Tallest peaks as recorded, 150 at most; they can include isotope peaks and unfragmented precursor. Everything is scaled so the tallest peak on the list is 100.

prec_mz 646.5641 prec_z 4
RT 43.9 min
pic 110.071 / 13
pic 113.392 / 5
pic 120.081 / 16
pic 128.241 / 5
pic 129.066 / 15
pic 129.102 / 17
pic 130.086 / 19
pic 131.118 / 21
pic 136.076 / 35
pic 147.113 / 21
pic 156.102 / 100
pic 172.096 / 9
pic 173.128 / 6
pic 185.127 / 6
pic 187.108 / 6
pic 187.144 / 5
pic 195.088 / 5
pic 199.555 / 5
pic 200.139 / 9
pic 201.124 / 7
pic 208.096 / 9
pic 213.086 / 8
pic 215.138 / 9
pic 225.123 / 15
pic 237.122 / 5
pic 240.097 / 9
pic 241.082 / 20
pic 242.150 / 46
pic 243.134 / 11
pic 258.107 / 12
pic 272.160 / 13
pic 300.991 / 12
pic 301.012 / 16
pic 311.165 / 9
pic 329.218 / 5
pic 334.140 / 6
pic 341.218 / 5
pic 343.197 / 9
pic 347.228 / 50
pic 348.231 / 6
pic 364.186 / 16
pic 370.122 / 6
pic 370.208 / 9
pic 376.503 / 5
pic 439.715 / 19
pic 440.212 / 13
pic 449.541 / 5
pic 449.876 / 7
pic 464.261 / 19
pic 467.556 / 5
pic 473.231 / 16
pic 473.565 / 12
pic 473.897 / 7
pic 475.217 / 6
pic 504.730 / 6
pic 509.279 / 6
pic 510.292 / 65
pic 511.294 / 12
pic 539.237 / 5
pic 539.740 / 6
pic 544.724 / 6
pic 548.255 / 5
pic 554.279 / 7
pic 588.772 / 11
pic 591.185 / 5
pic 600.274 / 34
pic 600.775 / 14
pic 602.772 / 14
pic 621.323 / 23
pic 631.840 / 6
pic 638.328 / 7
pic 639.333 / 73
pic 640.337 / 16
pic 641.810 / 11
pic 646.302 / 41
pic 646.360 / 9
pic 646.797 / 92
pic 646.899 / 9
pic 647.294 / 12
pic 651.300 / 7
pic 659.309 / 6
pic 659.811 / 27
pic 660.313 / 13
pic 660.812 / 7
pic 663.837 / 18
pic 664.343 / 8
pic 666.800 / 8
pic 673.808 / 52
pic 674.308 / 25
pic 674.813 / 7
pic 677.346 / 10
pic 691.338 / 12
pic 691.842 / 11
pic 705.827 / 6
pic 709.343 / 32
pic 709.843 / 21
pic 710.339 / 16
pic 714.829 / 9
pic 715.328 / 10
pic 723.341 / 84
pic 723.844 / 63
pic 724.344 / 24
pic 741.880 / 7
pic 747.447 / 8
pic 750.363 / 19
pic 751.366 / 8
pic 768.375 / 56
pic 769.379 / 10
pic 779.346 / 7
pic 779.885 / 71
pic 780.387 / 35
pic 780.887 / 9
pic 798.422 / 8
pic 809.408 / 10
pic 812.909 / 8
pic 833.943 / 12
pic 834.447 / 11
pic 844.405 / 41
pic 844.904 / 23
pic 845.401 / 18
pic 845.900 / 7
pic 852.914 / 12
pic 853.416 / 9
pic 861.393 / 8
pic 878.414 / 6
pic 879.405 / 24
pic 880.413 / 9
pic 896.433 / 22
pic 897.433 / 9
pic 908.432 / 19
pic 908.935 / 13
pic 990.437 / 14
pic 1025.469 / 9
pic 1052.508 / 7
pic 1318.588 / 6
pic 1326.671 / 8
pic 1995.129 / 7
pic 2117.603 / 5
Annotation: 723.341 b11 2+, 639.333 y4, 779.885 b12 2+, 510.292 y3, 723.844 b11 2+ isotope, 768.375 y5, 673.808 b10 2+, 347.228 y2, 242.150 b2, 844.405 b13 2+, 780.387 b12 2+ isotope, 136.076 imm Y, 600.274 b9 2+, 674.308 b10 2+ isotope, 724.344 b11 2+ 2nd isotope, 879.405 y6-NH3, 621.323 y4-H2O, 844.904 b13 2+ isotope, 896.433 y6, 147.113 y1, 130.086 y1-NH3, 750.363 y5-H2O, 908.432 b14 2+, 439.715 y6-H2O 2+, 845.401 b13 2+ 2nd isotope, 129.102 y1-H2O, 120.081 imm F, 364.186 internal-YK[+72.0211], 640.337 y4 isotope, 225.123 b2-NH3, 600.775 b9 2+ isotope, 110.071 imm H, 908.935 b14 2+ isotope, 258.107 internal-EQ, 511.294 y3 isotope, 243.134 internal-LE, 769.379 y5 isotope, 715.328 b11-NH3 2+ isotope, 240.097 internal-EQ-H2O, 897.433 y6 isotope, 1025.469 y7, 714.829 b11-NH3 2+, 311.165 y4-H2O 2+, 780.887 b12 2+ 2nd isotope, 215.138 internal-LE-CO, 880.413 y6-NH3 isotope, 370.208 b3, 751.366 y5-H2O isotope, 1052.508 b8, 449.876 b10 3+ isotope, 845.900 b13 2+ 3rd isotope, 674.813 b10 2+ 2nd isotope, 348.231 y2 isotope, 504.730 y7-NH3 2+, 449.541 b10 3+, 329.218 y2-H2O
Suggested sequence: LQQFFNHHM[+15.9949]FVLEQEEYK[+72.0211]K (confidence 90%)
Modified residues: oxidation on M9 and lactylation on K18; Molecular formula: C119H171N29O34S; Mass error: +0.3 ppm; Intensity explained: 56%; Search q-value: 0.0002; Precursor neutral mass: 2582.227 Da; Order taken from the database: L1-Q2, F4-H8

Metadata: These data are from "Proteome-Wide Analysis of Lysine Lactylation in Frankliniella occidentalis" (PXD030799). The sample originates from Frankliniella sp. BIOUG14947-G11. Recorded for this sample: material: whole insect; extract: anti-lactyllysine immunoaffinity enrichment. Digestion enzyme: trypsin. The spectra come from Q Exactive HF, and fragmentation was by HCD.